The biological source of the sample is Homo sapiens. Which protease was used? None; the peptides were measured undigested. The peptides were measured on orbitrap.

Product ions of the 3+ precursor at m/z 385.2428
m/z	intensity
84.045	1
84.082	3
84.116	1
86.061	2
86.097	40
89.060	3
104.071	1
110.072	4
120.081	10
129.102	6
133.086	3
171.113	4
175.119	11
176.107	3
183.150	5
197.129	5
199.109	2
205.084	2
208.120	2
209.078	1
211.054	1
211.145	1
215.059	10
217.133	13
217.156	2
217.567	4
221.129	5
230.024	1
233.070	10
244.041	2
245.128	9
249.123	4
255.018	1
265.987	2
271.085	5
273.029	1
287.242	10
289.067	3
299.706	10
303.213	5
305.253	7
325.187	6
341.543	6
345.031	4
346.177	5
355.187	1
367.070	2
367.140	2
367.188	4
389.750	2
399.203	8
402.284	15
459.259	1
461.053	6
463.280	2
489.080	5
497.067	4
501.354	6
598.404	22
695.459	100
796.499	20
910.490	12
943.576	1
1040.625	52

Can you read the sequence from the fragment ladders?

Neutral mass 1152.707 Da (precursor m/z 385.2428, 3+).

y series from the C-terminal end, starting value H2O + H+ (19.018):
y1 175.119: +156.101 = R
y2 303.213: +128.094 = K
y3 402.284: +99.071 = V
y4 501.354: +99.070 = V
y5 598.404: +97.050 = P
y6 695.459: +97.055 = P
y7 796.499: +101.040 = T
y8 943.576: +147.077 = F
y9 1040.625: +97.049 = P
Mass difference, last y ion to MH+: 113.09 = L/I

b ions read from the N-terminal end; the starting point is a proton (1.007):
b2 211.145: +210.138 = a gap (could be L/I + P, in either order)
b4 459.259: +248.114 = a gap (could be F + T, in either order)

The peptide in the match is LPFTPPVVKR, at 1152.702 Da by calculation. The ladders do not distinguish L from I.

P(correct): 99%
Peak identities:
y1 175.119
y2 303.213
y3 402.284
y4 501.354
y5 598.404
y5++ 299.706
y6 695.459
y7 796.499
y8 943.576
y9 1040.625
b2 211.145
b4 459.259
y7-H2O++ 389.750
y8-H2O++ 463.280
a2 183.150
internal TP-CO 171.113
internal PV 197.129
internal TP 199.109
internal PF-CO 217.133
internal FT-CO 221.129
internal PF 245.128
internal FT 249.123
internal PFT 346.177
Imm-K-NH3 84.082
Imm-L/I 86.097
Imm-F 120.081